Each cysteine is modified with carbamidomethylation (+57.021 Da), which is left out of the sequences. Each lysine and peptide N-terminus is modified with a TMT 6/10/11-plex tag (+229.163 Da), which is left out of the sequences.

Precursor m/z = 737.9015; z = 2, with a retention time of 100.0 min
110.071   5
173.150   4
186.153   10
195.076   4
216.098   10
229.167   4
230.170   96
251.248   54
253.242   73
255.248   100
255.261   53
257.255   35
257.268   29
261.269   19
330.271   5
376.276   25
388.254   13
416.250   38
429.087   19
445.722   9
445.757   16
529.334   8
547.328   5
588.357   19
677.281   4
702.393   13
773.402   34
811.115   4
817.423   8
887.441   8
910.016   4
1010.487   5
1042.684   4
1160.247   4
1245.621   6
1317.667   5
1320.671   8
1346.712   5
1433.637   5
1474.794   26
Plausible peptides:
- WIEDNPDK: 0.99
Elemental formula: C61[13C]8H105N13[15N]2O20
Calculated mass: 1473.7869 Da
Backbone bonds with an ion: 6 of 7
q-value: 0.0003
Residues the ladder does not order: P6-D7
Ion assignments: y1 376.28, y3 588.36, y4 702.39, y5 817.42, b1 416.25, b2 529.33, b4 773.40, b5 887.44, a1 388.25, precursor 1474.79, tag ion 230.17

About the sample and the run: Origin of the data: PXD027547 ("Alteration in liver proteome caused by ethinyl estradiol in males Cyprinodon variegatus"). The sample was obtained from Cyprinodon variegatus. Sample conditions: run type: fraction series; material: liver; sex: male; TMT mix: 5 ethinyl estradiol 100 ng/L pools and 5 solvent control (DMSO) pools; time: 7 days exposure. Cleaved with trypsin. Instrument: LTQ Orbitrap Elite.